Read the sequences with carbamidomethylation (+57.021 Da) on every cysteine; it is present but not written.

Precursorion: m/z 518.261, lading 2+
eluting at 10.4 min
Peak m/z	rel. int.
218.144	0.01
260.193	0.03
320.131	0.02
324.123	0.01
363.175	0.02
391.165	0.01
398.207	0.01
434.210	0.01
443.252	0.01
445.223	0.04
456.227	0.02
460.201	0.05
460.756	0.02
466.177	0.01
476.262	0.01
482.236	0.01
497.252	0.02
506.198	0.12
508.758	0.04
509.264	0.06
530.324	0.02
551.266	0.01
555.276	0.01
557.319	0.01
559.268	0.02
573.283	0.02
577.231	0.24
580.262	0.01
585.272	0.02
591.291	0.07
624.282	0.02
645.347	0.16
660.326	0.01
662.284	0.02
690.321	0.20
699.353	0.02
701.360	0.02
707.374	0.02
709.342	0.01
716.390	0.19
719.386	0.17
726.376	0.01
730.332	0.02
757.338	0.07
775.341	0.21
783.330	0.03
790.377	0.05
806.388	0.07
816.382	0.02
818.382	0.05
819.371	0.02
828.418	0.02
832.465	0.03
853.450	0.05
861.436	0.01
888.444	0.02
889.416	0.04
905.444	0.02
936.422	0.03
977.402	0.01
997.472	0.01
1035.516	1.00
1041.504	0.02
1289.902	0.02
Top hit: [-17.0265]-QAHADALQAK
Estimated confidence: 99%
Modifications: cyclisation to pyroglutamate on the N-terminus
Elemental formula: C44H70N14O15
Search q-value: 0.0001
Peak identities: precursor at 1035.516, b6 at 577.231, b7 at 690.321, y7 at 716.390, y6 at 645.347, b5 at 506.198, precursor-H2O++ at 509.264, y8 at 853.450, b8 at 818.382, a8 at 790.377, b9 at 889.416, b3 at 320.131, a4 at 363.175, y7-NH3 at 699.353, y5 at 530.324, b4 at 391.165
Another precursor seems to contribute: DSLKDTDLK (2+, m/z 517.77): y2 at 260.193, b5 at 559.268, y5 at 591.291, y6 at 719.386, b7 at 775.341

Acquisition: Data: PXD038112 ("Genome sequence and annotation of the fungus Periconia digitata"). The sample derives from Periconia digitata. The sample: strain: Y3 (CNCM I-4278); material: mycelium. The enzyme used for digestion was trypsin. Data acquired on timsTOF Pro.